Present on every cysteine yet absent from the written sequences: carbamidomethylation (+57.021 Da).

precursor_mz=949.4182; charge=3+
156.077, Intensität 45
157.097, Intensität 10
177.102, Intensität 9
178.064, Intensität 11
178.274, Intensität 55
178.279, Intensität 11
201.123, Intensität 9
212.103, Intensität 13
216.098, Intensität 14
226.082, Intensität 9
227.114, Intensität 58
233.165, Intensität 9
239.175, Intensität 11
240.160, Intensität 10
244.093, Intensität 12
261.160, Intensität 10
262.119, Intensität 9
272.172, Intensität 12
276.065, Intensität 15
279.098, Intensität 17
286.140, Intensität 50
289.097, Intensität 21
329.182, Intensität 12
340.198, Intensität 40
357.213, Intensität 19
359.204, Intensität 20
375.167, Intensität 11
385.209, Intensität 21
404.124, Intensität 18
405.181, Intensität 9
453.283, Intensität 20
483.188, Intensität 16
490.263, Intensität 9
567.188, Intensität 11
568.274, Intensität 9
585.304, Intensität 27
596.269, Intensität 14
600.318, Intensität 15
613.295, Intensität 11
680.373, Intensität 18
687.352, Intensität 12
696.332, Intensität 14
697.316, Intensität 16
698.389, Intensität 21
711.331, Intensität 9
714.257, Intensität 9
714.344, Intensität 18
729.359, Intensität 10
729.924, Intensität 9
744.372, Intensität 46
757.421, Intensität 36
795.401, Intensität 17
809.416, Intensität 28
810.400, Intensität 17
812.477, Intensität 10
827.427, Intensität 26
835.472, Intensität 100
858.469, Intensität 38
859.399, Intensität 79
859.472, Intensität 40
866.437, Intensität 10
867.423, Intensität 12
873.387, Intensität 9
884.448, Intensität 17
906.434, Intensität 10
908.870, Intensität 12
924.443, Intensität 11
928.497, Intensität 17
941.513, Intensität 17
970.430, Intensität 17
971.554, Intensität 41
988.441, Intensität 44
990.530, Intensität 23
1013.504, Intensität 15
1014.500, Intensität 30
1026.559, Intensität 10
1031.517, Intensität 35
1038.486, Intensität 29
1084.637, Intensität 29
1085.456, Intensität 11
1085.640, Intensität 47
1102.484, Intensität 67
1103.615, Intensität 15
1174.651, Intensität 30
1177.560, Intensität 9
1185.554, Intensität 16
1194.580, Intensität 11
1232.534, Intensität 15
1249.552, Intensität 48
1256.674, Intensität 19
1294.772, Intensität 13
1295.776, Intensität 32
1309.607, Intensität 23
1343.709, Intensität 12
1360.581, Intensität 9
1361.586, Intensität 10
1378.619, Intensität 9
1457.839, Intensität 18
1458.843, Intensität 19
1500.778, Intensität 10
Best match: VGEVGGNTLGFYDCQFNEDGSM(ox)IIAH (very strong)
Mods: oxidation on M22; Elemental formula: C122H180N32O43S2; Explained intensity: 57%; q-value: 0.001; Termini: one end was not made by the enzyme; Stretches of unproven order: V1-G2, G5-N7, C14-Q15
Interpreted peaks: 859.399 is y8; 1102.484 is y10; 227.114 is y2; 286.140 is b3; 1249.552 is y11; 744.372 is y7; 156.077 is y1; 988.441 is y9; 340.198 is y3; 1031.517 is b11; 1038.486 is y10-CH4SO; 809.416 is b9-H2O; 585.304 is a7; 827.427 is b9; 1309.607 is b13; 289.097 is CQ internal; 385.209 is b4; 453.283 is y4; 357.213 is a4; 680.373 is y7-CH4SO; 714.344 is b8; 404.124 is DCQ internal; 795.401 is y8-CH4SO; 970.430 is y9-H2O; 279.098 is YD internal; 810.400 is b9-NH3; 884.448 is b10; 483.188 is GFYD internal; 697.316 is b8-NH3; 1185.554 is y11-CH4SO; 1232.534 is y11-NH3; 600.318 is y5; 1013.504 is b11-H2O; 276.065 is DC internal; 696.332 is b8-H2O; 596.269 is b7-NH3; 216.098 is NT internal; 244.093 is NE internal; 867.423 is b10-NH3; 687.352 is y6; 329.182 is NTL internal; 613.295 is b7; 924.443 is y9-CH4SO; 1194.580 is b12; 1085.456 is y10-NH3; 567.188 is YDCQ internal; 866.437 is b10-H2O; 157.097 is b2; 1361.586 is y12-NH3 iso1; 1360.581 is y12-NH3; 262.119 is FN internal; 226.082 is NE-H2O internal; 405.181 is GSM(ox)I internal; 1177.560 is b12-NH3

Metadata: Proteins were cut into peptides with trypsin. The mass spectrometer was Orbitrap Fusion Lumos.